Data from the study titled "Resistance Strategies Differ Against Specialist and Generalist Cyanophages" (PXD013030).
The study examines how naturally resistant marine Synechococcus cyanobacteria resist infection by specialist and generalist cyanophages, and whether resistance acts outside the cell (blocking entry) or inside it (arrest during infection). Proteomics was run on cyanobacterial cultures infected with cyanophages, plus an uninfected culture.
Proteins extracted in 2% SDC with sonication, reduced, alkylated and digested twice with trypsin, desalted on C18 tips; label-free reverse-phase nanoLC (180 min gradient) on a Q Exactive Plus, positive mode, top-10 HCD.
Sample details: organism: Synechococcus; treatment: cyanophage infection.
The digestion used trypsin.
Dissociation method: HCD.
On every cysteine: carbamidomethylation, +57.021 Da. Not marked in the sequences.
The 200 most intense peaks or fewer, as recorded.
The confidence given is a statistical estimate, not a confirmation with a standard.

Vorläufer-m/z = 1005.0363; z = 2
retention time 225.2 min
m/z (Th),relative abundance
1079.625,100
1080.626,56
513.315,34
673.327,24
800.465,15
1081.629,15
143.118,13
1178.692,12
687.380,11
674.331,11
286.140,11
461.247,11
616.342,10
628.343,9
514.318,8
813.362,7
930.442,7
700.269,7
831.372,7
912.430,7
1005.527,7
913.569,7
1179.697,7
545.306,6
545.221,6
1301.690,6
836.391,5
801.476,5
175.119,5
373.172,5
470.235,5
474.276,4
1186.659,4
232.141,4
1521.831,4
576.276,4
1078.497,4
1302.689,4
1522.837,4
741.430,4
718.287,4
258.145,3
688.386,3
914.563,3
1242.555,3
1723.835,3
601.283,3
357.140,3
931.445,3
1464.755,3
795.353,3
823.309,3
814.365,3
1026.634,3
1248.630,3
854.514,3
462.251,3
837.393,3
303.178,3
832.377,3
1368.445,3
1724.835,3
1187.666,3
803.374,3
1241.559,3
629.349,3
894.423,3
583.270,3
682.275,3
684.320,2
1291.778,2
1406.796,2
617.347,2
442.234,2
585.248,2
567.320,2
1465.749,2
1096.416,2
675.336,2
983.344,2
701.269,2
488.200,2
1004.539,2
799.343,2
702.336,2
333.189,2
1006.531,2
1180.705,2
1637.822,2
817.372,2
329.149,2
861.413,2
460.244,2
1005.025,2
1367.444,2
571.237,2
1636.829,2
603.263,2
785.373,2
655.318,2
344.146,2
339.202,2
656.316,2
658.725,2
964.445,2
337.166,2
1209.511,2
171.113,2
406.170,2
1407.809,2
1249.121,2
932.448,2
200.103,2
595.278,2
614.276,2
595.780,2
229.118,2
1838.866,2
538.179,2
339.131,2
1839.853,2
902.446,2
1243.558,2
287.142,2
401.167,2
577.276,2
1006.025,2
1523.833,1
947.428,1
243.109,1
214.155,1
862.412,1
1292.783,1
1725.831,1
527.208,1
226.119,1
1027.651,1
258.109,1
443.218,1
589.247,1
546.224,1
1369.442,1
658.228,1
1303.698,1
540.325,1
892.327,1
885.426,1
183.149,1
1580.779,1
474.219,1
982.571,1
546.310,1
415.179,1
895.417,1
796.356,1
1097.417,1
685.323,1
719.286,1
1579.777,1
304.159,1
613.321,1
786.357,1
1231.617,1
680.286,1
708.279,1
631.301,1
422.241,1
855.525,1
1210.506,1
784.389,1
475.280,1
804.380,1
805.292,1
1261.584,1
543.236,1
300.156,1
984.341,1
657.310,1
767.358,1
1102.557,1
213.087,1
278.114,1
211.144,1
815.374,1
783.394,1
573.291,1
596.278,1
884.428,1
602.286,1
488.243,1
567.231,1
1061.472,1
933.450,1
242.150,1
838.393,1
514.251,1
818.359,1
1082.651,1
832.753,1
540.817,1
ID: ETSGLDDLVPQLIDPIAGR
Reliability: 99%
Modified residues: none; Chemical formula: C87H145N23O31; Monoisotopic mass: 2008.0477 Da; Precursor mass error: +5.2 ppm; Matched intensity: 51%; Bond coverage: 13 of 18; Precursor neutral mass: 2008.058 Da
Fragment annotation:
internal GL-28	143.118
internal GL	171.113
y1	175.119
internal PI-28	183.149
internal PI	211.144
b2-18	213.087
internal QL-28	214.155
internal PQ	226.119
internal LD	229.118
y2	232.141
internal QL	242.150
internal SGL	258.145
internal GLD	286.140
internal GLD 13C	287.142
y3	303.178
internal PQL	339.202
internal LDD	344.146
b4-18	357.140
internal SGLD	373.172
internal GLDD	401.167
internal DDLV	443.218
y5	513.315
y5 13C	514.318
b6-18	585.248
b6	603.263
y6	628.343
y6 13C	629.349
b7	718.287
b7 13C	719.286
y7	741.430
a8	803.374
a8 13C	804.380
b8-18	813.362
b8-18 13C	814.365
b8-18 13C2	815.374
b8	831.372
b8 13C	832.377
y8	854.514
a9	902.446
b9-18	912.430
b9	930.442
b9 13C	931.445
b9 13C2	932.448
b9 13C3	933.450
y9	982.571
y10	1079.625
y10 13C	1080.626
y10 13C2	1081.629
y11	1178.692
y11 13C	1179.697
y11 13C2	1180.705
y12	1291.778
y12 13C	1292.783
y13	1406.796
y13 13C	1407.809
y14	1521.831
y14 13C	1522.837
y14 13C2	1523.833